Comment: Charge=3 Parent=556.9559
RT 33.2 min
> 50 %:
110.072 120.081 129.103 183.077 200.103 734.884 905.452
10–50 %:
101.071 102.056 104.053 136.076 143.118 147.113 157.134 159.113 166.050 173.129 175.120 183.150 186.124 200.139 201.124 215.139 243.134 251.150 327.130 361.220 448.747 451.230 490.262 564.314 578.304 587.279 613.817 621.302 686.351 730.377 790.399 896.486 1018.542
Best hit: AQLEAHLGQVMESVR selected as M+1 (confidence 90%)
Mods: none; Elemental formula: C70H118N22O23S; Cleavages seen: 9 of 14; Source protein: Golgin subfamily A member 2 (GOLGA2, Q08379); Species: Homo sapiens; Neutral mass: 1667.846 Da (M+1 peak); Residues whose order the peaks leave open: A1-Q2, L3-E4, G8-V10, S13-V14
Identified fragments: y1 (175.12) | y3 (361.22) | y4 (490.26) | y5 (621.30) | y8 (905.45) | y9 (1018.54) | y10^2 (578.30) | y11^2 (613.82) | y13^2 (734.88) | b2 (200.10) | y14-NH3^2 (790.40) | b2-NH3 (183.08) | internal-LE-CO (215.14) | internal-LE (243.13) | internal-HL (251.15) | internal-LEAH (451.23) | imm(Q) (101.07) | imm(E) (102.06) | imm(M) (104.05) | imm(H) (110.07)

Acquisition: Taxonomy: Homo sapiens. Peptides were produced with trypsin as the protease. The experiment used HCD for fragmentation.